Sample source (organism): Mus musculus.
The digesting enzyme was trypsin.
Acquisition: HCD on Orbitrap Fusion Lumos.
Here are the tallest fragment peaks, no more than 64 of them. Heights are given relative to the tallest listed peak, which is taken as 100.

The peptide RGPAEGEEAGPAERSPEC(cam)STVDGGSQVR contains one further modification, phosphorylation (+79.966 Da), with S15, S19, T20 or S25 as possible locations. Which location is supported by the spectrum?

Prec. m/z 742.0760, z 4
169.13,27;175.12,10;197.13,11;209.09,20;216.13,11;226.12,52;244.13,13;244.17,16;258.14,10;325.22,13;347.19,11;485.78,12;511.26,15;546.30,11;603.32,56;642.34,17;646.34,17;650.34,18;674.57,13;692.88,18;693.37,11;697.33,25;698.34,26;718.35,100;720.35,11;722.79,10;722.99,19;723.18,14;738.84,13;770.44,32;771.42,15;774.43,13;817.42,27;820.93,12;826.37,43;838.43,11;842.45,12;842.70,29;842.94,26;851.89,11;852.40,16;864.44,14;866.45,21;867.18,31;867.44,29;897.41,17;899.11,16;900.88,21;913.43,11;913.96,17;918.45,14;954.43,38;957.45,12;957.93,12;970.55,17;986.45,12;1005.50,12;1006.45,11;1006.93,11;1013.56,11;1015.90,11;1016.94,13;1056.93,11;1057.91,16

The modified residue is S15: RGPAEGEEAGPAERS(ph)PEC(cam)STVDGGSQVR. S15 accounts for b17++ at 900.88 and y10 at 1005.50, which S19 cannot do. Agreement with b17++ at 900.88 and y10 at 1005.50 is found for S15 but not for T20. When tested against y6 at 603.32, y7 at 718.35 and y8 at 817.42, the placement at S15 holds and the placement at S25 does not.

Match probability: 0.99
Ion assignments:
mz,ion
175.12,y1
546.30,y5
603.32,y6
718.35,y7
817.42,y8
1005.50,y10
511.26,b5
697.33,b7
826.37,b8
897.41,b9
954.43,b10
900.88,b17++
957.45,y18-H3PO4++
738.84,b15-H3PO4++
851.89,b17-H3PO4++
1015.90,b19-NH3++
226.12,int(GPA)
852.40,b17-H3PO4++ iso1